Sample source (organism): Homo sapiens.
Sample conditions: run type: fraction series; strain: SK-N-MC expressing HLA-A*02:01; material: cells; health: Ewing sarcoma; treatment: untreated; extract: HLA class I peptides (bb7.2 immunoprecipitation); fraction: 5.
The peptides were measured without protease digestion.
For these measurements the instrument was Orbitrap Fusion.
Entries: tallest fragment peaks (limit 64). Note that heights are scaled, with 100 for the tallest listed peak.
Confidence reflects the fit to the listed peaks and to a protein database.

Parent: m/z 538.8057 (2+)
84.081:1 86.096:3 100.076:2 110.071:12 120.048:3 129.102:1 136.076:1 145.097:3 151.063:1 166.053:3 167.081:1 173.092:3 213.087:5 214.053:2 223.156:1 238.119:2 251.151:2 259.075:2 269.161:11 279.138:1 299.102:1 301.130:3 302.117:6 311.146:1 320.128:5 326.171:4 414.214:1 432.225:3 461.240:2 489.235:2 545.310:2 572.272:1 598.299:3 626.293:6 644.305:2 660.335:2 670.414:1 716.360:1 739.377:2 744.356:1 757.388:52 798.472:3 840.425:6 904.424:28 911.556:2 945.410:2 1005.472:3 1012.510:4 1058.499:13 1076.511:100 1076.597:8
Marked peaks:
ion	m/z
p+	1076.597
y1+	166.053
Imm-L/I	86.096
b6+	798.472
b7+	911.556
y2+	279.138
b5+	670.414
Imm-K-NH3	84.081
Proposed sequence: KQRRTQIM[Oxidation]
Probability correct: 0.50
Competing matches: KLLTDVQLM[Oxidation], probability 0.10; other, probability 0.40
The evidence is split between these peptides.
Likely co-fragmented peptide: ATM[Oxidation]PDLYHL/2 at m/z 538.76, with b2+ 173.092, y2+ 269.161, b3+ 320.128, y3+ 432.225, y4+ 545.310, y5+ 660.335, y6+ 757.388, y7+ 904.424, b8+ 945.410, y8+ 1005.472